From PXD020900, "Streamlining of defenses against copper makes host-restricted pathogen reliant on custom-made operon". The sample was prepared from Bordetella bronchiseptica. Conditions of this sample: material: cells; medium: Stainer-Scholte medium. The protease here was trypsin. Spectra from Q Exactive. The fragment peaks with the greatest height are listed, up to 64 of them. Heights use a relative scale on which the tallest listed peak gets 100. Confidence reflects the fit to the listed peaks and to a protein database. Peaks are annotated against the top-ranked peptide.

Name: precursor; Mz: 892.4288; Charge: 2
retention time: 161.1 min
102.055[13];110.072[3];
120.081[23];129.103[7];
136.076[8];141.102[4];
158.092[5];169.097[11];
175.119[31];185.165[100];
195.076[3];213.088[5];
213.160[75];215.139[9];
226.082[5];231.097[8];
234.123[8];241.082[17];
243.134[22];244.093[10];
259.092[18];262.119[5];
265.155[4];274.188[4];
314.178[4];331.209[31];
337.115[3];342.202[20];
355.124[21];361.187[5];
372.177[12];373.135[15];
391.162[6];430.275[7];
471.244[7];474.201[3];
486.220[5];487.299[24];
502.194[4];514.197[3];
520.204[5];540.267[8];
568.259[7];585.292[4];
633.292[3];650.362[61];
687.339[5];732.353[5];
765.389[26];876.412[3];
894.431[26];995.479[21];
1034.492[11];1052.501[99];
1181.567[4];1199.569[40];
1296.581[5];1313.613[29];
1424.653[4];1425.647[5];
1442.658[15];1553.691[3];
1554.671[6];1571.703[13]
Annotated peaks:
175.119,y1 +R
274.188,y2 +V
331.209,y3 +G
430.275,y4 +V
487.299,y5 +G
650.362,y6 +Y
765.389,y7 +D
894.431,y8 +E
995.479,y9 +T
1052.501,y10 +G
1199.569,y11 +F
1313.613,y12 +N
1442.658,y13 +E
1571.703,y14 +E
213.160,b2 +VL
342.202,b3 +E
471.244,b4 +E
585.292,b5 +N
732.353,b6 +F
158.092,y1-NH3
1034.492,y10-H2O
1181.567,y11-H2O
1296.581,y12-NH3
1424.653,y13-H2O
1553.691,y14-H2O
1554.671,y14-NH3
568.259,b5-NH3
185.165,a2
213.088,int. TE-H2O
215.139,int. LE-CO
226.082,int. EN-H2O
231.097,int. TE
234.123,int. NF-CO
241.082,int. EE-H2O
243.134,int. LE
244.093,int. EN
259.092,int. EE
262.119,int. NF
355.124,int. EEN-H2O
372.177,int. LEE
373.135,int. EEN
391.162,int. ENF
486.220,int. LEEN
520.204,int. EENF
102.055,Imm-E
120.081,Imm-F
136.076,Imm-Y
1425.647,y13-H2O isotope
Rank 1: VLEENFGTEDYGVGVR
Est. probability: 99%
PTMs: none
Chemical formula: C78H118N20O28
Matched intensity: 92%
Protein match: ABC transporter, phosphonate, periplasmic substrate-binding protein (L490_2609, A0ABR4RD72)
Observed mass: 1782.843 Da